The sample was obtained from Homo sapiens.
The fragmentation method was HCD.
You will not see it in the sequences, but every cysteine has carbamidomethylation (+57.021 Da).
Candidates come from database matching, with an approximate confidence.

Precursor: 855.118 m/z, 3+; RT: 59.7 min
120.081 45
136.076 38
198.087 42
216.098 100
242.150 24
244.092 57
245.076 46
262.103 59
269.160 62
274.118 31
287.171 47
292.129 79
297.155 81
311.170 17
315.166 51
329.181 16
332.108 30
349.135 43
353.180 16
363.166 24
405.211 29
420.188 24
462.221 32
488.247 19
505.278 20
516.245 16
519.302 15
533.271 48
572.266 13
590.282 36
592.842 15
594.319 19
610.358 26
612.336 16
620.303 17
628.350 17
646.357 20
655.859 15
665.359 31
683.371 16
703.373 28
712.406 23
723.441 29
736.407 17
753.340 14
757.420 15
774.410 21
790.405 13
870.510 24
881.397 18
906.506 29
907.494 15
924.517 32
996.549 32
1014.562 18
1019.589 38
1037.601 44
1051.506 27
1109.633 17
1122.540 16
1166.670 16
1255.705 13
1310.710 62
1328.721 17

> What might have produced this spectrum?
AGSVPSLAAGLLFGSLAGLGAYQLSQD, very high

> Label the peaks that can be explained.
ion	m/z
F immonium	120.081
Y immonium	136.076
b3-H2O	198.087
b3	216.098
int(QL)	242.150
y2-H2O	244.092
y2-NH3	245.076
y2	262.103
a4	287.171
int(YQ)	292.129
b4-H2O	297.155
int(QLS-H2O)	311.170
b4	315.166
int(QLS)	329.181
y3-NH3	332.108
y3	349.135
int(AYQ)	363.166
int(YQL)	405.211
int(GAYQ)	420.188
y4	462.221
y5-H2O	572.266
y5	590.282
b7-H2O	594.319
b7	612.336
b8-H2O	665.359
b8	683.371
b9-H2O	736.407
y6	753.340
y8	881.397
b11-H2O	906.506
b11	924.517
b12-H2O	1019.589
b12	1037.601
y10	1051.506
y11	1122.540
b13-H2O	1166.670
b15-H2O	1310.710
b15	1328.721

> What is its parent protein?
Transmembrane protein 14C (TMEM14C, Q9P0S9), residues 32 to 58.

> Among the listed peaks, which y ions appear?
y2, y3, y4, y5, y6, y8, y10 and y11.

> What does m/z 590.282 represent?
At m/z 590.282: y5, corresponding to the last 5 residues (QLSQD), charge 1+.